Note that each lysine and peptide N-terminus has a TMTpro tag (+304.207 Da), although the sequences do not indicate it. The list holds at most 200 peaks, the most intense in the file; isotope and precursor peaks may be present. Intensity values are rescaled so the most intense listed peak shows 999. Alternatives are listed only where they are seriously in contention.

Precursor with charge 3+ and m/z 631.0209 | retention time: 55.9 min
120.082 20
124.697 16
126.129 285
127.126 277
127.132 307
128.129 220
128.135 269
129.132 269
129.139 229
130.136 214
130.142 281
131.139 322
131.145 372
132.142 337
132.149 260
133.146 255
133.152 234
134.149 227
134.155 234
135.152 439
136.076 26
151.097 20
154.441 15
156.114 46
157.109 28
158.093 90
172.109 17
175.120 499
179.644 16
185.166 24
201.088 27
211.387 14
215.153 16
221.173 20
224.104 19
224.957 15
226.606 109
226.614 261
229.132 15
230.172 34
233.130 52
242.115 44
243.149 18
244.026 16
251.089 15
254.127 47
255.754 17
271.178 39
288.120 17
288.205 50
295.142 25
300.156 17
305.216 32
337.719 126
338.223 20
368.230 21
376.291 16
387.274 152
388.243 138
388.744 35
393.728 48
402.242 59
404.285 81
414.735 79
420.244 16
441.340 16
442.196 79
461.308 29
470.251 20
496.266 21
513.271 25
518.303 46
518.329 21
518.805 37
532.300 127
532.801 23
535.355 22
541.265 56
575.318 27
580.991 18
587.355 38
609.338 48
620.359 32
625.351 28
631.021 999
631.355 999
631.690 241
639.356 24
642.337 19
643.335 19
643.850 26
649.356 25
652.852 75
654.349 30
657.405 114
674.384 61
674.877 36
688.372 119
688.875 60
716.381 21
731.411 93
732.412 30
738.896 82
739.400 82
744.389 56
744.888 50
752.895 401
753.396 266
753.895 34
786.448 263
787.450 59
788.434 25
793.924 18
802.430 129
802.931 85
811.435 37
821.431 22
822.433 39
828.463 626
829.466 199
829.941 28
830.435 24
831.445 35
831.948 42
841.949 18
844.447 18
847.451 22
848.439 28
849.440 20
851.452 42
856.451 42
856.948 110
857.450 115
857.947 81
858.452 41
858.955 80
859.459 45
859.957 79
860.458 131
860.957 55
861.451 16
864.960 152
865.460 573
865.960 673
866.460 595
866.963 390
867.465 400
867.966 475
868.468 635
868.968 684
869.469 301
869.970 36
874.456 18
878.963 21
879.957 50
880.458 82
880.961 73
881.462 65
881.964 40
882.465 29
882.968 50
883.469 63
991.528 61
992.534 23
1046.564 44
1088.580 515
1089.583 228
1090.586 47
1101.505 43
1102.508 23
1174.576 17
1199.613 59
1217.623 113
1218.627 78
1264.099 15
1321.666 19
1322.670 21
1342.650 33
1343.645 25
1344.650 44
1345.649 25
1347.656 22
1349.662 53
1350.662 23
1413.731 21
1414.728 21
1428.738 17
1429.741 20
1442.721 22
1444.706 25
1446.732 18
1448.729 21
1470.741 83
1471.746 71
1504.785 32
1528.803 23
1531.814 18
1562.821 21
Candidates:
  VGGREPYPGSAEVIR, probability 99%
Mods: only the fixed ones; Mass error: +6.6 ppm; Protein match: Neurexin-1 (Nrxn1, Q9CS84)
Identified fragments: y1 175.120, y2 288.205, y3 387.274, y5 587.355, y6 674.384, y7 731.411, y8 828.463, y8++ 414.735, y9 991.528, y9++ 496.266, y10 1088.580, y11 1217.623, y14++ 744.389, b1 404.285, b2 461.308, b3 518.329, b4++ 337.719, b5++ 402.242, b7++ 532.300, b9++ 609.338, b10++ 652.852, b11++ 688.372, b12 1504.785, b12++ 752.895, b13++ 802.430, y1-H2O 157.109, y1-NH3 158.093, y2-NH3 271.178, y8-NH3 811.435, y11-H2O 1199.613, y13-NH3 1413.731, y14-NH3 1470.741, b4-NH3 657.405, b5-NH3 786.448, b5-NH3++ 393.728, b7-NH3 1046.564, b10-H2O++ 643.850, a1 376.291, parent-NH3+++ 625.351, parent+++ 631.021, internal AE 201.088, internal PGS-H2O 224.104, internal PGS 242.115, internal SAE 288.120, internal AEV 300.156, internal PGSAE 442.196, internal PGSAEV 541.265, imm Y 136.076, whole tag 305.216, tag reporter 126.129, tag reporter 127.126, tag reporter 127.132, tag reporter 128.129, tag reporter 128.135, tag reporter 129.132, tag reporter 129.139, tag reporter 130.136, tag reporter 130.142, tag reporter 131.139, tag reporter 131.145, tag reporter 132.142, tag reporter 132.149, tag reporter 133.146, tag reporter 133.152, tag reporter 134.149, tag reporter 134.155, tag reporter 135.152, b4++ M+1 338.223, b7++ M+1 532.801, parent+++ M+1 631.355, parent+++ M+2 631.690, b11++ M+1 688.875, y7 M+1 732.412, y14++ M+1 744.888, b12++ M+1 753.396, b12++ M+2 753.895, b5-NH3 M+1 787.450, b13++ M+1 802.931, y8 M+1 829.466, y9 M+1 992.534, y10 M+1 1089.583, y10 M+2 1090.586, y11 M+1 1218.627, y13-NH3 M+1 1414.728, y14-NH3 M+1 1471.746

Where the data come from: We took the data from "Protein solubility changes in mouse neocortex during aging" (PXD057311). Biological source: Mus musculus. Sample conditions: run type: fraction series; material: neocortex; fraction: basic pH fraction 54. Protease for the digest: trypsin. Tandem mass spectra were obtained on Orbitrap Exploris 480 by means of HCD fragmentation.